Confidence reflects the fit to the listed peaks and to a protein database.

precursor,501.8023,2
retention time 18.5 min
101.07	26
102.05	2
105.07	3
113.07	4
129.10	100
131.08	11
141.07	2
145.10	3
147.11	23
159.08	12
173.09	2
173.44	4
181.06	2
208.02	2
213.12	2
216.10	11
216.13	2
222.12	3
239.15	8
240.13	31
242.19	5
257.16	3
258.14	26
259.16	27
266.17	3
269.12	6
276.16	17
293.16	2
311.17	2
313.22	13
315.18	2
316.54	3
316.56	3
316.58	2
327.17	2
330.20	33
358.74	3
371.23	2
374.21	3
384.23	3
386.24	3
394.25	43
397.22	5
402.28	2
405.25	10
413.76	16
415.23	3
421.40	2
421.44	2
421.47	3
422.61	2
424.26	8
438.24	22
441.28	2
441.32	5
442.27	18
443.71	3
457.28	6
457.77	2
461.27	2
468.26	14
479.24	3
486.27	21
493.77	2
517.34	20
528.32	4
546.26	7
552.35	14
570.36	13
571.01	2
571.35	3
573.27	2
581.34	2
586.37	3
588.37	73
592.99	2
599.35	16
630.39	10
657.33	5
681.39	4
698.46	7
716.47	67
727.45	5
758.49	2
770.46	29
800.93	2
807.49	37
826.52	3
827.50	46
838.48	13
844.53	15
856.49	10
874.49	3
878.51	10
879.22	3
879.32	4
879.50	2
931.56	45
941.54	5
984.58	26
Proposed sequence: ASQKALKEK
Estimated confidence: very high
Lower-ranked matches: -
Monoisotopic mass: 1001.5869 Da; Error: +3.1 ppm; Bonds covered: 8 of 8; Taxon: Homo sapiens; Neutral mass: 1001.590 Da; Order not shown by the fragments: none
Peak labels:
y1 147.11
y2 276.16
y4 517.34
y5 588.37
y6 716.47
y6(2+) 358.74
y7 844.53
y8 931.56
b2 159.08
b4 415.23
b5 486.27
b6 599.35
b7 727.45
b8 856.49
y1-H2O 129.10
y2-H2O 258.14
y3-H2O 386.24
y5-H2O 570.36
y6-H2O 698.46
y7-H2O 826.52
y7-NH3 827.50
y7-H2O(2+) 413.76
y8-H2O(2+) 457.28
y8-NH3(2+) 457.77
b2-H2O 141.07
b3-H2O 269.12
b4-H2O 397.22
b5-H2O 468.26
b6-H2O 581.34
b8-H2O 838.48
a2 131.08
a6 571.35
internal SQ 216.10
internal LK 242.19
internal QK 257.16
internal KAL 313.22
internal LKE 371.23
internal QKAL 441.28
internal KALK 441.32
internal ALKE 442.27
Imm-Q 101.07
Imm-E 102.05

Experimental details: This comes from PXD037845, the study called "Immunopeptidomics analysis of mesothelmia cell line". The biological material was derived from Homo sapiens. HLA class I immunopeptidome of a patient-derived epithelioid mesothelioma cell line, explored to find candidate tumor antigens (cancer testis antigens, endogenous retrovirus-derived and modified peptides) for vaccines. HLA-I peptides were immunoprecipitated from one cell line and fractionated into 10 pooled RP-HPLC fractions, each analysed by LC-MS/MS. The peptides went into the measurement without being digested by a protease. The data come from Orbitrap Fusion.